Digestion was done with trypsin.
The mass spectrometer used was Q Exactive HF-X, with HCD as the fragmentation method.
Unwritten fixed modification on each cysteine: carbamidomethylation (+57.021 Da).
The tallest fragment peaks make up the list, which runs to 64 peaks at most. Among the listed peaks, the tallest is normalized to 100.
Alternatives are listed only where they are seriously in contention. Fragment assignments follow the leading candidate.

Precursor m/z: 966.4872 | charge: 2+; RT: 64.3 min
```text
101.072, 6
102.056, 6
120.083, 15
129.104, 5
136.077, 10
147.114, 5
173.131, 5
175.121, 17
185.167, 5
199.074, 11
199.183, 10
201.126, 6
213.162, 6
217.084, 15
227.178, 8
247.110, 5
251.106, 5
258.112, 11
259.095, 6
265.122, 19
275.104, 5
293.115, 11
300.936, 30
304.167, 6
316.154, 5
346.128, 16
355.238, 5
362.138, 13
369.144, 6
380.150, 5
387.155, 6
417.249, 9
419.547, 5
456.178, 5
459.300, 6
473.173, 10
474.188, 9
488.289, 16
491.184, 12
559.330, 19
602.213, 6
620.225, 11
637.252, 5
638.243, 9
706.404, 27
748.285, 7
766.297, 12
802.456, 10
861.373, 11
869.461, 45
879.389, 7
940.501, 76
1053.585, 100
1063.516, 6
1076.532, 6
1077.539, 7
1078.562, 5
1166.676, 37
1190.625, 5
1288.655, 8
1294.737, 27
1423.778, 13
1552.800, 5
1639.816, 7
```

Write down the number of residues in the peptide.
It contains 16 residues.

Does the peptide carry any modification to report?
No, none.

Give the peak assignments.
175.121 (y1 +R), 304.167 (y2 +E), 417.249 (y3 +L), 488.289 (y4 +A), 559.330 (y5 +A), 706.404 (y6 +F), 869.461 (y7 +Y), 940.501 (y8 +A), 1053.585 (y9 +L), 1166.676 (y10 +I), 1294.737 (y11 +Q), 1423.778 (y12 +E), 1552.800 (y13 +E), 293.115 (b2 +EY), 380.150 (b3 +S), 638.243 (b5 +EE), 766.297 (b6 +Q), 879.389 (b7 +I), 1063.516 (b9 +LA), 275.104 (b2-H2O), 362.138 (b3-H2O), 491.184 (b4-H2O), 620.225 (b5-H2O), 748.285 (b6-H2O), 861.373 (b7-H2O), 102.056 (a1), 265.122 (a2), 199.074 (internal-SE-H2O), 199.183 (internal-IL-CO), 217.084 (internal-SE), 227.178 (internal-IL), 251.106 (internal-YS), 258.112 (internal-EQ), 259.095 (internal-EE), 346.128 (internal-SEE), 355.238 (internal-QIL), 369.144 (internal-EEQ-H2O), 387.155 (internal-EEQ), 474.188 (internal-SEEQ), 101.072 (imm. Q), 120.083 (imm. F), 136.077 (imm. Y)

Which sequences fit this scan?
EYSEEQILAYFAALER
Match probability: 99%

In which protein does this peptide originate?
P-type Cu(+) transporter (RAK27_17005, A0AAW9JU17, Carnobacterium maltaromaticum), residues 394 to 409.

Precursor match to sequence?
The deviation from the calculated m/z of 966.4729 is +14.8 ppm.

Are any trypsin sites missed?
The peptide contains none.